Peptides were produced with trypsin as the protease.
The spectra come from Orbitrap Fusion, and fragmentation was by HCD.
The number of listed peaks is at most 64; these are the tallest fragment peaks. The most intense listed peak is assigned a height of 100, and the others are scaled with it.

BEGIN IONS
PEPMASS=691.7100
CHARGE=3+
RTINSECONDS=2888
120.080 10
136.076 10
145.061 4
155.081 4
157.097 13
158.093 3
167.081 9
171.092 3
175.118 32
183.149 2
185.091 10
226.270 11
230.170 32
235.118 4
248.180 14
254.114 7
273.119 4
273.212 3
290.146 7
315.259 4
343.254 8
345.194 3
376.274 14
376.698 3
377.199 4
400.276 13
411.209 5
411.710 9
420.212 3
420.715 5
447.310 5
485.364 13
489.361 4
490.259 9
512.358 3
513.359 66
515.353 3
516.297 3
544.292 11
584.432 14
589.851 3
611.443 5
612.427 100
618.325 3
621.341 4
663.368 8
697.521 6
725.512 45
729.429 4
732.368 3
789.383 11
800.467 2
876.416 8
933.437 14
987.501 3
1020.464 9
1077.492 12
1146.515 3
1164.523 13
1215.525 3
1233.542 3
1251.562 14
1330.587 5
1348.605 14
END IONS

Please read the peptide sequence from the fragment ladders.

The uncharged mass of the precursor at m/z 691.7100 (3+) is 2072.108 Da.

Start at 19.018 (water plus a proton) and follow the y series from the C-terminus:
y1 175.118: +156.100 = R
y2 290.146: +115.028 = D
y4 490.259: +200.113 = a gap that may be L/I + S, or T + V (this step gives no order)
y5 618.325: +128.066 = Q
y6 732.368: +114.043 = N
y7 789.383: +57.015 = G
y8 876.416: +87.033 = S
y9 933.437: +57.021 = G
y10 1020.464: +87.027 = S
y11 1077.492: +57.028 = G
y12 1164.523: +87.031 = S
y13 1251.562: +87.039 = S
y14 1348.605: +97.043 = P
MH+ minus the last y ion: 724.51 = a stretch of undetermined residues

The b ions, taken from the N-terminus, build up from a proton (1.007):
b1 343.254: +342.247 = L/I with the terminal +229.16
b2 400.276: +57.022 = G
b3 513.359: +113.083 = L/I
b4 612.427: +99.068 = V
b5 725.512: +113.085 = L/I

Reading, N- to C-terminus: (tmt)-LGLVLPSSGSGSGNQ<200.113>DR (unresolved stretches are given as masses). L stands for leucine or isoleucine, which have the same mass.

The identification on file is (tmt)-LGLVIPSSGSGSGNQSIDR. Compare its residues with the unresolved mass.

SI weighs 200.116, for the gap of 200.113.
The peptide's calculated mass is 2072.106 Da.

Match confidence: 0.99
Annotation: 175.118 -> y1, 290.146 -> y2, 490.259 -> y4, 618.325 -> y5, 732.368 -> y6, 789.383 -> y7, 876.416 -> y8, 933.437 -> y9, 1020.464 -> y10, 1077.492 -> y11, 1164.523 -> y12, 1251.562 -> y13, 1348.605 -> y14, 343.254 -> b1, 400.276 -> b2, 513.359 -> b3, 612.427 -> b4, 725.512 -> b5, 158.093 -> y1-NH3, 273.119 -> y2-NH3, 1146.515 -> y12-H2O, 1233.542 -> y13-H2O, 1330.587 -> y14-H2O, 315.259 -> a1, 485.364 -> a3, 584.432 -> a4, 697.521 -> a5, 145.061 -> SG internal, 157.097 -> PS-CO internal, 167.081 -> PS-H2O internal, 185.091 -> PS internal, 230.170 -> tag ion